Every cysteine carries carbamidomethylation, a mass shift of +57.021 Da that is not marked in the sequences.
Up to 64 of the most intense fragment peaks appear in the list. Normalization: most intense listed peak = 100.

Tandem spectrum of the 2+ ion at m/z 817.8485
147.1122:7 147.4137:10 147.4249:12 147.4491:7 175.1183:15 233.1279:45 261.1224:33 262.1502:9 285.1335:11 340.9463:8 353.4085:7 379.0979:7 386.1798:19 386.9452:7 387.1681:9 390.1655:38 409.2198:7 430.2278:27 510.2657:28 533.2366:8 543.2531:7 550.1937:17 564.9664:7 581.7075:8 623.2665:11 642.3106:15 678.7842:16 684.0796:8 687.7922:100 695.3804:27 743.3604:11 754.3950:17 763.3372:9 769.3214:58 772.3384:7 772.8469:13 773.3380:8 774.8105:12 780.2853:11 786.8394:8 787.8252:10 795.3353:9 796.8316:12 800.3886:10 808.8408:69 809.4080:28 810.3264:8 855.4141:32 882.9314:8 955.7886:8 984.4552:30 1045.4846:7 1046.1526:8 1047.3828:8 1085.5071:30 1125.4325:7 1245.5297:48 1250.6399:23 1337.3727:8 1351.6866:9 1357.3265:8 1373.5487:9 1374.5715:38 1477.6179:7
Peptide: PYECTECGKTFSR, high, 99%
Precursor mass error: -2.5 ppm
Matched intensity: 61%
Observed mass: 1633.682 Da
Residues the ladder does not order: G8-K9
What each peak is: 175.1183 [y1] | 233.1279 [a2] | 261.1224 [b2] | 262.1502 [y2] | 390.1655 [b3] | 409.2198 [y3] | 510.2657 [y4] | 543.2531 [y9²⁺] | 550.1937 [b4] | 623.2665 [y10²⁺] | 678.7842 [y11-H2O²⁺] | 687.7922 [y11²⁺] | 695.3804 [y6] | 769.3214 [y12²⁺] | 780.2853 [b6] | 808.8408 [prec-H2O²⁺] | 855.4141 [y7] | 984.4552 [y8] | 1085.5071 [y9] | 1125.4325 [b9] | 1245.5297 [y10] | 1373.5487 [b11] | 1374.5715 [y11]

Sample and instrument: Conditions of this sample: run type: standard. The fragments were produced by HCD. Origin: chemical peptide synthesis.